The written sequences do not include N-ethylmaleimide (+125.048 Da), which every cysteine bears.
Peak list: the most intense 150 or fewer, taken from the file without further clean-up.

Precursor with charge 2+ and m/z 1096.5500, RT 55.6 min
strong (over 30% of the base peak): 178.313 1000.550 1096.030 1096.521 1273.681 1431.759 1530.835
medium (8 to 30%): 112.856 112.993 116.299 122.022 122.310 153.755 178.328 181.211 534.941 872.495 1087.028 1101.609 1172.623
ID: VGSMSEAVGTTATGAGGGGAILATR (high)
Mods: none; Elemental formula: C89H154N28O34S; Calculated mass: 2191.0903 Da; Backbone bonds with an ion: 7 of 24; Observed mass: 2191.085 Da
Annotation:
y10 872.50
y12 1000.55
y13 1101.61
y14 1172.62
y15 1273.68
y17 1431.76
y18 1530.84

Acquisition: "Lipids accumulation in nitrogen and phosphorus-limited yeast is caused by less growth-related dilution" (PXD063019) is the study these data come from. Species listed for the study: Yarrowia lipolytica and Rhodotorula toruloides. Recorded for this sample: strain: IFO0880; material: cells; method: label-free data-dependent acquisition, Orbitrap Fusion Lumos. The protein sample was treated with trypsin for digestion. The experiment used HCD for fragmentation.